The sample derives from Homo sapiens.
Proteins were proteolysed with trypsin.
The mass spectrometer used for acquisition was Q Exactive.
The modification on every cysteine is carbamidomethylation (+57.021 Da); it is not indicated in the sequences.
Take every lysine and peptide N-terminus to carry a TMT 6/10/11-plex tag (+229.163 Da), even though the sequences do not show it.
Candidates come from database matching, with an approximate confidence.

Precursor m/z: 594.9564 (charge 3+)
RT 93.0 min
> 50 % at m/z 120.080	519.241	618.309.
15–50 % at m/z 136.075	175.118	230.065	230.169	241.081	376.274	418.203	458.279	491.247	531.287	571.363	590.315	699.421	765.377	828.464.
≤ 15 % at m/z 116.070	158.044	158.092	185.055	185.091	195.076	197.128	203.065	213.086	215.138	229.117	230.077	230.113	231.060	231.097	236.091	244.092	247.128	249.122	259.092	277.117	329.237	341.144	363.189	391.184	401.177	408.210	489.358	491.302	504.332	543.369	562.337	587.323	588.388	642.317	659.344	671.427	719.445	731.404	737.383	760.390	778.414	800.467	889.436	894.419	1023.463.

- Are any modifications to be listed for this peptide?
  Yes. Mods: deamidation on Q2.

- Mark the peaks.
  175.118 [y1], 418.203 [y4], 531.287 [y5], 659.344 [y6], 760.390 [y7], 889.436 [y8], 519.241 [b2], 618.309 [b3], 765.377 [b4], 894.419 [b5], 1023.463 [b6], 158.092 [y1-17], 401.177 [y4-17], 642.317 [y6-17], 491.247 [a2], 590.315 [a3], 737.383 [a4], 213.086 [internal ET-18], 229.117 [internal Q(deam)V], 230.113 [internal TQ], 231.097 [internal ET], 241.081 [internal EE-18], 244.092 [internal GGE], 249.122 [internal FE-28], 259.092 [internal EE], 277.117 [internal FE], 120.080 [imm F], 230.169 [whole tag]

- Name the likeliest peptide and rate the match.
  1) CQ(deam)VFEETQIGGER (confident)